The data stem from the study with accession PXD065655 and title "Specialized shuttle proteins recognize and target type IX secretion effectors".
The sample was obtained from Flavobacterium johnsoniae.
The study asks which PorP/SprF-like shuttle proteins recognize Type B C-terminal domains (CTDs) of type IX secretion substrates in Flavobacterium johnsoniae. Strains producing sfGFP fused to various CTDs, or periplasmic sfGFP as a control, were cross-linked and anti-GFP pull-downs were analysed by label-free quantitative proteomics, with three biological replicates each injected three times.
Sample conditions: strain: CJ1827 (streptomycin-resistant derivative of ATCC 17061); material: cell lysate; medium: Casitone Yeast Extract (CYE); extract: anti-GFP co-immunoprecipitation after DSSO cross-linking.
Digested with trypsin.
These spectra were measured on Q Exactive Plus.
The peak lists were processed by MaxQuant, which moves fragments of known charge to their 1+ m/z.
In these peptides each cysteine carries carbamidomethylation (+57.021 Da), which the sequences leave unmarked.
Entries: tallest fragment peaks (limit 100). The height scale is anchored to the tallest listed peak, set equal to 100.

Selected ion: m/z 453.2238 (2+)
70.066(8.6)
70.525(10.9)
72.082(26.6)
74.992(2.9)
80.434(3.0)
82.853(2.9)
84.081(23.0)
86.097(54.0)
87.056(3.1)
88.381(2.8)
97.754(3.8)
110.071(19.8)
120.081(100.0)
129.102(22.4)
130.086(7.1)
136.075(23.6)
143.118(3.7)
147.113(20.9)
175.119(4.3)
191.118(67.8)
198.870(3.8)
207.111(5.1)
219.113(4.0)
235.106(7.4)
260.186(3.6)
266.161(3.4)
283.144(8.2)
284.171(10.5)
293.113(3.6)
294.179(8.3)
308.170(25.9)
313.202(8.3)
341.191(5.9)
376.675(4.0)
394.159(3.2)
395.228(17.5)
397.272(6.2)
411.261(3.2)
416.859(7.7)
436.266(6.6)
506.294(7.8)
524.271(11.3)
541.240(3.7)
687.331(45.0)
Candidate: AFYETFK
Certainty: 0.99
Elemental formula: C45H60N8O12 | Taxon: Flavobacterium johnsoniae | Neutral mass: 904.433 Da
Fragment matches:
y1 147.113
y2 294.179
y3 395.228
y4 524.271
y5 687.331
b2 219.113
y1-H2O 129.102
y1-NH3 130.086
a2 191.118
YE internal 293.113
YET internal 394.159
immonium K-NH3 84.081
immonium F 120.081
immonium Y 136.075